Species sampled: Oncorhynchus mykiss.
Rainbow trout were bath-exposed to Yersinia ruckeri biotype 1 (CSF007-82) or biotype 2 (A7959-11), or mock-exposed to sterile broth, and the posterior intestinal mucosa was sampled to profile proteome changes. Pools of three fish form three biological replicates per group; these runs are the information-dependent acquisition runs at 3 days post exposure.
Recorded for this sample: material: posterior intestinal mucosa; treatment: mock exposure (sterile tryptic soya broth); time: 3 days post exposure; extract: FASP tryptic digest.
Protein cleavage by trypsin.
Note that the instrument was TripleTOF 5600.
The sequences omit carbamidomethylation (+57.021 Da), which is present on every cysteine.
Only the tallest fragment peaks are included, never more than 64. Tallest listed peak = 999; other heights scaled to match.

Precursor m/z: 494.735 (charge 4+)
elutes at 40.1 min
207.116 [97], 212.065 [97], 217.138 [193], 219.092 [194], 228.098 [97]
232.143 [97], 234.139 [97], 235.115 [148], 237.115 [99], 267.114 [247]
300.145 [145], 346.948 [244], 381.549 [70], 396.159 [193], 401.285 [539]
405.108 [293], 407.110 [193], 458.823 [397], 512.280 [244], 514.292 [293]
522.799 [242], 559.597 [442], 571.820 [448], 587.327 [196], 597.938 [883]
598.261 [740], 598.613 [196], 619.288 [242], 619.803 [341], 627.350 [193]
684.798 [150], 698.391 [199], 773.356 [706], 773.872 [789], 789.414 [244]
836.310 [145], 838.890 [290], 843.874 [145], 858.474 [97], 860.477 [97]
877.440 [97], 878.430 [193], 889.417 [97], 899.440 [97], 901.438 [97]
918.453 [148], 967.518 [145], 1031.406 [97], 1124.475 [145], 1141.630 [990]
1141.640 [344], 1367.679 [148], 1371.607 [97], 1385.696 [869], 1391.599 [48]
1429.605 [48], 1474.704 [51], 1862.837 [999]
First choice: IADMCEDPKERDDILR
Posterior probability: 99%
Modifications: only the fixed ones
Theoretical neutral mass: 1974.9139 Da
Explained intensity: 37%
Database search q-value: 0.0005
Observed mass: 1974.911 Da
Ion assignments:
207.116 [97] <unassigned>, 212.065 [97] <unassigned>, 217.138 [193] <unassigned>, 219.092 [194] <unassigned>, 228.098 [97] <unassigned>
232.143 [97] <unassigned>, 234.139 [97] <unassigned>, 235.115 [148] <unassigned>, 237.115 [99] <unassigned>, 267.114 [247] <unassigned>
300.145 [145] <unassigned>, 346.948 [244] <unassigned>, 381.549 [70] <unassigned>, 396.159 [193] <unassigned>, 401.285 [539] <y3+>
405.108 [293] <internal-CED>, 407.110 [193] <unassigned>, 458.823 [397] <unassigned>, 512.280 [244] <unassigned>, 514.292 [293] <unassigned>
522.799 [242] <y8++>, 559.597 [442] <y13+++>, 571.820 [448] <unassigned>, 587.327 [196] <unassigned>, 597.938 [883] <y14+++>
598.261 [740] <unassigned>, 598.613 [196] <unassigned>, 619.288 [242] <unassigned>, 619.803 [341] <unassigned>, 627.350 [193] <unassigned>
684.798 [150] <unassigned>, 698.391 [199] <unassigned>, 773.356 [706] <unassigned>, 773.872 [789] <unassigned>, 789.414 [244] <unassigned>
836.310 [145] <unassigned>, 838.890 [290] <y13++>, 843.874 [145] <unassigned>, 858.474 [97] <unassigned>, 860.477 [97] <unassigned>
877.440 [97] <unassigned>, 878.430 [193] <unassigned>, 889.417 [97] <unassigned>, 899.440 [97] <unassigned>, 901.438 [97] <unassigned>
918.453 [148] <unassigned>, 967.518 [145] <unassigned>, 1031.406 [97] <unassigned>, 1124.475 [145] <unassigned>, 1141.630 [990] <y9+>
1141.640 [344] <unassigned>, 1367.679 [148] <y11-H2O+>, 1371.607 [97] <unassigned>, 1385.696 [869] <y11+>, 1391.599 [48] <unassigned>
1429.605 [48] <unassigned>, 1474.704 [51] <unassigned>, 1862.837 [999] <y15+>